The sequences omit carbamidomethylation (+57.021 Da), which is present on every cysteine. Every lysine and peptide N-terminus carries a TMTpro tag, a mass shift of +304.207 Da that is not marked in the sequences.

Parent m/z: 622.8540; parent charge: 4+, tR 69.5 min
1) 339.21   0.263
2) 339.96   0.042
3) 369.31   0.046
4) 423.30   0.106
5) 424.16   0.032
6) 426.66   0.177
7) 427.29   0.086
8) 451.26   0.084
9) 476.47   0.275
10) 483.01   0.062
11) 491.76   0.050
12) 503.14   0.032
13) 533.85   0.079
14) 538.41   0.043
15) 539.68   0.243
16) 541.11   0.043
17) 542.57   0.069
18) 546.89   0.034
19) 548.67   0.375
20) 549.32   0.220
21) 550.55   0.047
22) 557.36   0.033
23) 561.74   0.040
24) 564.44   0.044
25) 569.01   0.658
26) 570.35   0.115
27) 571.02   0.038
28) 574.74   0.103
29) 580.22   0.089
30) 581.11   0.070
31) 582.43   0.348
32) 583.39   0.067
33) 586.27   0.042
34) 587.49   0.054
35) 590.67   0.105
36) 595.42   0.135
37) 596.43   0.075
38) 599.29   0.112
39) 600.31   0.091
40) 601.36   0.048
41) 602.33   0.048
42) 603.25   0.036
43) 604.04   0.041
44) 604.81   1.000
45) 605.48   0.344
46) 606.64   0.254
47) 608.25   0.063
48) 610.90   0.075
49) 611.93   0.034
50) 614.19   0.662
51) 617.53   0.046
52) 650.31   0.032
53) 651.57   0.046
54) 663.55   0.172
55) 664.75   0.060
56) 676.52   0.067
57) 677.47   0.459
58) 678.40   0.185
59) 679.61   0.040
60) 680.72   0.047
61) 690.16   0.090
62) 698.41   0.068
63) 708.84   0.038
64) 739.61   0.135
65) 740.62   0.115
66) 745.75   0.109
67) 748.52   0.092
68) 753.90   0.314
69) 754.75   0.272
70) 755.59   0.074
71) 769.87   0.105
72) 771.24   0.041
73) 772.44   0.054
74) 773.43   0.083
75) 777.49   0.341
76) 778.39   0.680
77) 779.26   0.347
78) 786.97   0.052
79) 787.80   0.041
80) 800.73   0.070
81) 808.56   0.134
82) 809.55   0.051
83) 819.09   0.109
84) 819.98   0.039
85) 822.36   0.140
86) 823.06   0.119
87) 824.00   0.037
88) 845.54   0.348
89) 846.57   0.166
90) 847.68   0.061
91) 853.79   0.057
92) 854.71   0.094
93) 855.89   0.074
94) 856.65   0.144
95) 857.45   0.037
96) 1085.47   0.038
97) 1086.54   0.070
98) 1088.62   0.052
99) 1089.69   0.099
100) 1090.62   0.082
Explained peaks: y1 = 451.26 | y2 = 580.22 | y3 = 677.47 | y3++ = 339.21 | y4 = 748.52 | y5 = 845.54 | y5++ = 423.30 | y9++ = 663.55 | y11++ = 769.87 | y12++ = 819.09 | b3++ = 476.47 | b5++ = 582.43 | b7++ = 690.16 | b8++ = 753.90 | b9++ = 822.36 | b9+++ = 548.67 | b11+++ = 604.81 | y3 13C = 678.40 | y5 13C = 846.57
ID: KDVPDSQQHPAPEK
Match confidence: almost certain, 99%
Next best: none in contention
Calculated mass: 2487.3903 Da | Mass error: -1.4 ppm | Source protein: Bromodomain-containing protein 4 (BRD4, O60885) | Location: 333-346 | Organism: Homo sapiens | Observed mass: 2487.387 Da | Residues the ladder does not order: K1-D2, P4-D5, S6-Q7

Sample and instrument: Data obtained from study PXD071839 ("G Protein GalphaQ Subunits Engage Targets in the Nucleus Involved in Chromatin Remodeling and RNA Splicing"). Species: Homo sapiens. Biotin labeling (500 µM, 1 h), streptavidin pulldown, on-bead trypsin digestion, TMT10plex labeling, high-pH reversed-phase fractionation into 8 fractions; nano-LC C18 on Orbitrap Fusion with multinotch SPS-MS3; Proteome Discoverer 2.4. The sample: strain: HEK293A; material: cells; extract: streptavidin pulldown of biotinylated proteins; multiplexed conditions: Galphaq(Q209L)-TurboID, Galphaq(wild type)-TurboID, TurboID-CaaX control. Proteolysis was carried out with trypsin. MS2 spectra: CID, acquired on Orbitrap Fusion. MS2 resolution: low (0.5 m/z tolerance).